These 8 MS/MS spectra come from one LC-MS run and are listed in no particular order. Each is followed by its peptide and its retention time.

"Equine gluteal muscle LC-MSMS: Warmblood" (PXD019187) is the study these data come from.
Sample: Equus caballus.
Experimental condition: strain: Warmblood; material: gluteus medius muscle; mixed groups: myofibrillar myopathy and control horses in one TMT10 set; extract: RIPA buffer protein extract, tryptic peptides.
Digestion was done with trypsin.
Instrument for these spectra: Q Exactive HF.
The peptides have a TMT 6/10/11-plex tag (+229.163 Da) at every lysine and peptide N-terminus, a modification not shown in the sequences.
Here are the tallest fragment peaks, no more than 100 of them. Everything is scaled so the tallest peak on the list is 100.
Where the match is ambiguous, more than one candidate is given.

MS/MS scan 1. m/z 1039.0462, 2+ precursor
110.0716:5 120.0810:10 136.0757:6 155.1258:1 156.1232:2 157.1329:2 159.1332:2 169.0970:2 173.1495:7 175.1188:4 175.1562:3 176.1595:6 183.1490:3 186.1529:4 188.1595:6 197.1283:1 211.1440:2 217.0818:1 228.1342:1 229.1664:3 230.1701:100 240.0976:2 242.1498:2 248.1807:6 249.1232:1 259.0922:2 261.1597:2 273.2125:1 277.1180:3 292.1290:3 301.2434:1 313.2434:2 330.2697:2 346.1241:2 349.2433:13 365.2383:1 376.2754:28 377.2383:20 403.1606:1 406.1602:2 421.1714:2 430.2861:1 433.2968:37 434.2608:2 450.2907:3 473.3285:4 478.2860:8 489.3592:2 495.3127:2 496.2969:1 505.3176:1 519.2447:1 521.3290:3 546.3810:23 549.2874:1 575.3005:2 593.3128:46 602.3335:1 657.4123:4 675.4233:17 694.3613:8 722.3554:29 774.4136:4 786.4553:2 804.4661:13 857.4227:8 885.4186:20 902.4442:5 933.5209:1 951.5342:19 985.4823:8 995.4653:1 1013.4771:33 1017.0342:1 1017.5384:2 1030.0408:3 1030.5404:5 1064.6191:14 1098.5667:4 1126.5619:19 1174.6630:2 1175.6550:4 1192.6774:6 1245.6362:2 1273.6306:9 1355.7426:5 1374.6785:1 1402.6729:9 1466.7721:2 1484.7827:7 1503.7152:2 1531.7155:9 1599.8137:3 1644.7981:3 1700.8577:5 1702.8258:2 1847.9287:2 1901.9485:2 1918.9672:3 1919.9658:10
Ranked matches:
* FTDEYQLFEELGK [99%]
Explained peaks: 120.0810: immonium F | 136.0757: immonium Y | 217.0818: internal-TD | 230.1701: intact tag | 242.1498: internal-QL | 249.1232: internal-FE-CO | 259.0922: internal-EE | 261.1597: internal-LF | 277.1180: internal-FE | 292.1290: internal-YQ | 346.1241: internal-TDE | 349.2433: a1 | 376.2754: y1 | 377.2383: b1 | 403.1606: internal-EYQ-H2O | 406.1602: internal-FEE | 421.1714: internal-EYQ | 433.2968: y2 | 450.2907: a2 | 478.2860: b2 | 519.2447: internal-LFEE | 546.3810: y3 | 575.3005: b3-H2O | 593.3128: b3 | 657.4123: y4-H2O | 675.4233: y4 | 694.3613: a4 | 722.3554: b4 | 786.4553: y5-H2O | 804.4661: y5 | 857.4227: a5 | 885.4186: b5 | 933.5209: y6-H2O | 951.5342: y6 | 985.4823: a6 | 995.4653: b6-H2O | 1013.4771: b6 | 1030.0408: prec-H2O++ | 1030.5404: prec-NH3++ | 1064.6191: y7 | 1098.5667: a7 | 1126.5619: b7 | 1174.6630: y8-H2O | 1175.6550: y8-NH3 | 1192.6774: y8 | 1245.6362: a8 | 1273.6306: b8 | 1355.7426: y9 | 1374.6785: a9 | 1402.6729: b9 | 1466.7721: y10-H2O | 1484.7827: y10 | 1503.7152: a10 | 1531.7155: b10 | 1599.8137: y11 | 1644.7981: b11 | 1700.8577: y12
Recorded at 92.2 min

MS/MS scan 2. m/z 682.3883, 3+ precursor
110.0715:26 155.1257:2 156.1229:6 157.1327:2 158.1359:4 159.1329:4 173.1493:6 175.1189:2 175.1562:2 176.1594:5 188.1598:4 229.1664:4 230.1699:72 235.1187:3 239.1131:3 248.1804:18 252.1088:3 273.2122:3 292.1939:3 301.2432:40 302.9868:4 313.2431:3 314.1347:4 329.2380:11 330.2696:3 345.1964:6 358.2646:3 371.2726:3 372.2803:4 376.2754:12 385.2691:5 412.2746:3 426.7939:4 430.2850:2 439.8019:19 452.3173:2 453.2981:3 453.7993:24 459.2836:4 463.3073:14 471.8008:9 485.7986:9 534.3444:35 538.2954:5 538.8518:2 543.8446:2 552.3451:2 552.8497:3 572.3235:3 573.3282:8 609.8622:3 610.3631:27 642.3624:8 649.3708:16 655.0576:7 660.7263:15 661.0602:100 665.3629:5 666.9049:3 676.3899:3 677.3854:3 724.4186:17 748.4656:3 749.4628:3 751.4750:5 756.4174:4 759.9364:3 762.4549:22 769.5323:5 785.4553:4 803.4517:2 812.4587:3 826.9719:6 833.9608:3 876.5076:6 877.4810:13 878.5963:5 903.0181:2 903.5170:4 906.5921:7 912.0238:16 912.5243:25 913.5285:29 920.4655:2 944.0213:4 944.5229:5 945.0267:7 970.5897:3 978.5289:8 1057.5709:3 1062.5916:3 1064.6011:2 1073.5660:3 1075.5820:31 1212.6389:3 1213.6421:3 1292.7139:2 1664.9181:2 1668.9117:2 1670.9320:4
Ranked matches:
* VM(ox)KHPTDLDASK [99%]
Explained peaks: 110.0715: immonium H | 230.1699: intact tag | 301.2432: a1 | 314.1347: internal-PTD | 329.2380: b1 | 358.2646: y1-H2O | 376.2754: y1 | 412.2746: b2-CH4SO | 463.3073: y2 | 485.7986: b4++ | 534.3444: y3 | 538.2954: y8++ | 642.3624: b7++ | 649.3708: y4 | 661.0602: prec-CH4SO+++ | 676.3899: prec-H2O+++ | 756.4174: b9++ | 762.4549: y5 | 769.5323: b3-CH4SO | 785.4553: y10++ | 877.4810: y6 | 906.5921: b4-CH4SO | 970.5897: b4 | 978.5289: y7 | 1057.5709: y8-H2O | 1075.5820: y8 | 1212.6389: y9 | 1213.6421: y9 isotope
Recorded at 36.6 min

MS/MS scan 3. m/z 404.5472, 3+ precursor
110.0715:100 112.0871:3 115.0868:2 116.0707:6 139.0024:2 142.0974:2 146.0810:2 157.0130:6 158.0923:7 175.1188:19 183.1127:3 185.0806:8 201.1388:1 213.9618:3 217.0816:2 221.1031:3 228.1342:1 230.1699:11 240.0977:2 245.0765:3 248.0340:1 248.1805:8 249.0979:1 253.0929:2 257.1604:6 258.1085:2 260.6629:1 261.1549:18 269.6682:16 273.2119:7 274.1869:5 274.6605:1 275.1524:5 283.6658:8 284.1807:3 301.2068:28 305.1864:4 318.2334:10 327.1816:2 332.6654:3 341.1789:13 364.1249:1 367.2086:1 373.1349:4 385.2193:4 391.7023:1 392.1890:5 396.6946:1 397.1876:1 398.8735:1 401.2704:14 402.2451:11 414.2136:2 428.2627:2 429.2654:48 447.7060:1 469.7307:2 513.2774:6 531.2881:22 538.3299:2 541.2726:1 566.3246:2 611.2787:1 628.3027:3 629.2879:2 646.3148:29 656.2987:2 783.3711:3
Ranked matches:
* AQHDEQVR [99%]
Explained peaks: 110.0715: immonium H | 112.0871: immonium R-NH3 | 158.0923: y1-NH3 | 175.1188: y1 | 217.0816: internal-DE-CO | 228.1342: internal-QV | 230.1699: intact tag | 240.0977: internal-EQ-H2O | 245.0765: internal-DE | 253.0929: internal-HD | 257.1604: y2-NH3 | 258.1085: internal-EQ | 273.2119: a1 | 274.1869: y2 | 274.6605: b3-H2O++ | 275.1524: b3-NH3++ | 283.6658: b3++ | 301.2068: b1 | 332.6654: b4-NH3++ | 341.1789: b4++ | 373.1349: internal-DEQ | 385.2193: y3-NH3 | 392.1890: y6++ | 396.6946: b5-H2O++ | 397.1876: b5-NH3++ | 398.8735: prec-NH3+++ | 401.2704: a2 | 402.2451: y3 | 429.2654: b2 | 447.7060: y7-NH3++ | 469.7307: b6++ | 513.2774: y4-H2O | 531.2881: y4 | 538.3299: a3 | 566.3246: b3 | 628.3027: y5-H2O | 629.2879: y5-NH3 | 646.3148: y5 | 783.3711: y6
Recorded at 14.3 min

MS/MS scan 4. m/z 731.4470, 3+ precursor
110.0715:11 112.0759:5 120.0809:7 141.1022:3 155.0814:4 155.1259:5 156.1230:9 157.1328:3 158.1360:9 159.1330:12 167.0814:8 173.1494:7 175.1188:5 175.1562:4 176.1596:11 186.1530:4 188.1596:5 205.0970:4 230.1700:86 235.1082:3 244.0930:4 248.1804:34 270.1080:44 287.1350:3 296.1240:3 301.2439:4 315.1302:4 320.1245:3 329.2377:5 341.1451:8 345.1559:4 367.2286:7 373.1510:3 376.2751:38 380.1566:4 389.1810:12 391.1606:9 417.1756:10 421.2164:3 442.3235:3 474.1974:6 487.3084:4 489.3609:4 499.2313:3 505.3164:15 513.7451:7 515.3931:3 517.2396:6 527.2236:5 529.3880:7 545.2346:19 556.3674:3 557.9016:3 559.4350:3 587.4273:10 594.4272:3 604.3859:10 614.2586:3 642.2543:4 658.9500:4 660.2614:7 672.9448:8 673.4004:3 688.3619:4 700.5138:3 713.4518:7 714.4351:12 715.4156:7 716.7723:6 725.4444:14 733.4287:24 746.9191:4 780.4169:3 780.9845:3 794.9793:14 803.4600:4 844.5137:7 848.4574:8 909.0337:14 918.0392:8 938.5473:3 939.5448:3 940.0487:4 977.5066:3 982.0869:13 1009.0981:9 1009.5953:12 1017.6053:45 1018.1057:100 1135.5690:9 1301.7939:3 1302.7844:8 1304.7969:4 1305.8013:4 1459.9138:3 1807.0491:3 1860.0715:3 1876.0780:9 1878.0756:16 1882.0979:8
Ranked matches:
* KLKGTEDEVEK [99%]
Explained peaks: 230.1700: intact tag | 376.2751: y1 | 487.3084: y2-H2O | 505.3164: y2 | 529.3880: b3++ | 557.9016: b4++ | 559.4350: a1 | 587.4273: b1 | 604.3859: y3 | 672.9448: b6++ | 700.5138: b2 | 715.4156: y4-H2O | 725.4444: prec-H2O+++ | 733.4287: y4 | 746.9191: y9++ | 794.9793: b8++ | 803.4600: y10++ | 844.5137: b9++ | 848.4574: y5 | 909.0337: b10++ | 977.5066: y6 | 1135.5690: y8 | 1459.9138: b7
Recorded at 42.8 min

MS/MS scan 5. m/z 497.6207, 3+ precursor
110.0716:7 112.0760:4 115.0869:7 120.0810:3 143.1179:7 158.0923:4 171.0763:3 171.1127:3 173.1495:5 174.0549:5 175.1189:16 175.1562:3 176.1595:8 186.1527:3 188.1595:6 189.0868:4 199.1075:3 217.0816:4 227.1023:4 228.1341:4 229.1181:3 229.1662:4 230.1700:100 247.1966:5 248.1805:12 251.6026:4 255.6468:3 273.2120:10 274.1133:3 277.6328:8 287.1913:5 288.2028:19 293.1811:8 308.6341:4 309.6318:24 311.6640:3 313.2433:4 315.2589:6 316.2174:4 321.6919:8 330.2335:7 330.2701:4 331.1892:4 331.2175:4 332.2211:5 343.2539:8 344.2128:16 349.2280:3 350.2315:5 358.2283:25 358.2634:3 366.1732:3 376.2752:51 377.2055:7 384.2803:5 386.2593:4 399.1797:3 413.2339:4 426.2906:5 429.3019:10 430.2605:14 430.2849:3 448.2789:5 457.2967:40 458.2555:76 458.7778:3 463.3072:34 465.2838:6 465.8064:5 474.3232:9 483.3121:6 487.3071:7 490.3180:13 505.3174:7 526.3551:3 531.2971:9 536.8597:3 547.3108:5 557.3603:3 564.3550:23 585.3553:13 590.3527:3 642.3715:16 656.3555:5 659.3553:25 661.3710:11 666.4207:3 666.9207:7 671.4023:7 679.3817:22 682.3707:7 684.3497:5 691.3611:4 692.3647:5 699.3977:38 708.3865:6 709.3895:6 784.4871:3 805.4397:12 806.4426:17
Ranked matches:
* GAVQGGLDTSK [99%]
Explained peaks: 228.1341: internal-GGL | 230.1700: intact tag | 287.1913: b1 | 330.2335: a2 | 331.1892: y4-H2O++ | 358.2283: b2 | 358.2634: y1-H2O | 376.2752: y1 | 429.3019: a3 | 457.2967: b3 | 463.3072: y2 | 557.3603: a4 | 564.3550: y3 | 585.3553: b4 | 642.3715: b5 | 661.3710: y4-H2O | 671.4023: a6 | 679.3817: y4 | 682.3707: b6-NH3 | 699.3977: b6
Recorded at 42.6 min

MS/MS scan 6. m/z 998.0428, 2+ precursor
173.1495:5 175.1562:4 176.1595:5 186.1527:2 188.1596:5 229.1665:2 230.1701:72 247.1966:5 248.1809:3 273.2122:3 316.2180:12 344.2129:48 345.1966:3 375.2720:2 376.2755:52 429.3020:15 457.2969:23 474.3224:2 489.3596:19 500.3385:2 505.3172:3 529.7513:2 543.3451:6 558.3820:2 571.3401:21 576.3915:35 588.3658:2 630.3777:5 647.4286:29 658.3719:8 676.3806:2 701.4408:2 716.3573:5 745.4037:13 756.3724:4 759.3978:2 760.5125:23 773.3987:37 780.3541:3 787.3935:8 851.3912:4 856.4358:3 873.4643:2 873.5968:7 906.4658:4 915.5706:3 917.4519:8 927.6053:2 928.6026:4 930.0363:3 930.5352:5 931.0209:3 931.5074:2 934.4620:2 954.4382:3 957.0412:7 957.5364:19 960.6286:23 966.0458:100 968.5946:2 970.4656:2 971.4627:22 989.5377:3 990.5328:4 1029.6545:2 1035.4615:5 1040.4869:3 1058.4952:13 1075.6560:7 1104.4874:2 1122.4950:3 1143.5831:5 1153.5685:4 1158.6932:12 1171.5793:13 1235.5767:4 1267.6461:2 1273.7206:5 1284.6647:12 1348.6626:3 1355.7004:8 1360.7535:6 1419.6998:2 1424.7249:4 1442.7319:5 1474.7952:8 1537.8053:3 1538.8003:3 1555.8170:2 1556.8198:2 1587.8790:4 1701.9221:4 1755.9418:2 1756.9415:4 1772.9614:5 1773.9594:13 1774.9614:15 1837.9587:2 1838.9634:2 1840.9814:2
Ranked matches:
* NLNSDM(ox)DSILASLK [99%]
Explained peaks: 230.1701: intact tag | 316.2180: a1 | 344.2129: b1 | 376.2755: y1 | 429.3020: a2 | 457.2969: b2 | 489.3596: y2 | 543.3451: a3 | 558.3820: y3-H2O | 571.3401: b3 | 576.3915: y3 | 630.3777: a4 | 647.4286: y4 | 658.3719: b4 | 745.4037: a5 | 756.3724: b5-NH3 | 760.5125: y5 | 773.3987: b5 | 856.4358: b6-CH4SO | 873.5968: y6 | 960.6286: y7 | 966.0458: prec-CH4SO++ | 971.4627: b7-CH4SO | 989.5377: prec-NH3++ | 1035.4615: b7 | 1058.4952: b8-CH4SO | 1075.6560: y8 | 1104.4874: b8-H2O | 1122.4950: b8 | 1158.6932: y9-CH4SO | 1171.5793: b9-CH4SO | 1235.5767: b9 | 1273.7206: y10-CH4SO | 1284.6647: b10-CH4SO | 1348.6626: b10 | 1355.7004: b11-CH4SO | 1360.7535: y11-CH4SO | 1419.6998: b11 | 1442.7319: b12-CH4SO | 1474.7952: y12-CH4SO | 1538.8003: y12 | 1555.8170: b13-CH4SO | 1556.8198: b13-CH4SO isotope | 1587.8790: y13-CH4SO
Recorded at 77.6 min

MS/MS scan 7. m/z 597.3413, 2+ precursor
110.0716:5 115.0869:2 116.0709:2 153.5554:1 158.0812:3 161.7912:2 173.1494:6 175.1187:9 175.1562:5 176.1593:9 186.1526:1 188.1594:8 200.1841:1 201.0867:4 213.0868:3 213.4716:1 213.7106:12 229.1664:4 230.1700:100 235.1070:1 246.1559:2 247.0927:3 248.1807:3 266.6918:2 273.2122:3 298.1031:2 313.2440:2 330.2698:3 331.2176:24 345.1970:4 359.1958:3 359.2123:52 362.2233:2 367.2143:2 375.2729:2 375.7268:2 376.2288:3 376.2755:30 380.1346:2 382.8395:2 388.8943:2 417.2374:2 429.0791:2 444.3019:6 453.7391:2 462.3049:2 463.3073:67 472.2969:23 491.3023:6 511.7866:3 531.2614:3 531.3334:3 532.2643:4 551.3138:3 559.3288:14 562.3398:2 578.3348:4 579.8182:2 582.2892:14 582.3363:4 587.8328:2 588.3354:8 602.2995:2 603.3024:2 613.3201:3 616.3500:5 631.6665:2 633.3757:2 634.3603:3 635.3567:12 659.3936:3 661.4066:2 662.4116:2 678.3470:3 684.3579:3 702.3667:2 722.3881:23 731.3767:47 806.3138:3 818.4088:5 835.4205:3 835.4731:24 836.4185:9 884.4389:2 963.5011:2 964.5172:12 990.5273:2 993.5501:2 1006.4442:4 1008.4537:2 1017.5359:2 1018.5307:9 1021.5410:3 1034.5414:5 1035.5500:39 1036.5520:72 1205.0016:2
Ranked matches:
* ELSGDSK [99%]
Explained peaks: 230.1700: intact tag | 331.2176: a1 | 359.2123: b1 | 376.2755: y1 | 444.3019: a2 | 463.3073: y2 | 472.2969: b2 | 531.3334: a3 | 559.3288: b3 | 578.3348: y3 | 588.3354: prec-H2O++ | 616.3500: b4 | 635.3567: y4 | 722.3881: y5 | 731.3767: b5 | 818.4088: b6 | 835.4731: y6
Recorded at 36.0 min

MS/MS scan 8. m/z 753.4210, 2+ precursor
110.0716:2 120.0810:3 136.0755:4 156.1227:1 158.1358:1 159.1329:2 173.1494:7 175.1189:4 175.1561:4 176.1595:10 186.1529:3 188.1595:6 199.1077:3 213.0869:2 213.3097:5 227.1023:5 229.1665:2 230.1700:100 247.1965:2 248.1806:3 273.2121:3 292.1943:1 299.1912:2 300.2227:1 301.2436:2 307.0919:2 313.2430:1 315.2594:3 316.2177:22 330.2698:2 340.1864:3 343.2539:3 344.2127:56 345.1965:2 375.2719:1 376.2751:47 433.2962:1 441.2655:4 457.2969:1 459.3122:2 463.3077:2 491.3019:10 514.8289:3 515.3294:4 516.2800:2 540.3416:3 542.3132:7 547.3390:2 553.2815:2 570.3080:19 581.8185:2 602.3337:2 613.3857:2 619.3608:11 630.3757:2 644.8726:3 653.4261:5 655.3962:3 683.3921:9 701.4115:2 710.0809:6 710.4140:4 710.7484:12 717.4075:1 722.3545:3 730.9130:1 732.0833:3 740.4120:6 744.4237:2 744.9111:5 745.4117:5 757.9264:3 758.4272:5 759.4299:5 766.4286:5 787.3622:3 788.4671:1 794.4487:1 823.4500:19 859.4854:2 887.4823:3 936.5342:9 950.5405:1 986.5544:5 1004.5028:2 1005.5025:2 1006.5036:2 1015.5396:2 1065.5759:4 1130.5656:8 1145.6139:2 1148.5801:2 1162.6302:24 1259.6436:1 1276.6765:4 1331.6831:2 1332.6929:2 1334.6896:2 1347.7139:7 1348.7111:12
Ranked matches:
* NPELGFQDK [99%]
Explained peaks: 120.0810: immonium F | 199.1077: internal-PE-CO | 227.1023: internal-PE | 230.1700: intact tag | 316.2177: a1 | 340.1864: internal-PEL | 344.2127: b1 | 376.2751: y1 | 441.2655: b2 | 491.3019: y2 | 542.3132: a3 | 553.2815: b3-NH3 | 570.3080: b3 | 581.8185: y8++ | 602.3337: y3-NH3 | 619.3608: y3 | 655.3962: a4 | 683.3921: b4 | 740.4120: b5 | 744.9111: prec-NH3++ | 745.4117: prec-NH3++ isotope | 766.4286: y4 | 823.4500: y5 | 859.4854: a6 | 887.4823: b6 | 936.5342: y6 | 1015.5396: b7 | 1065.5759: y7 | 1130.5656: b8 | 1162.6302: y8
Recorded at 55.9 min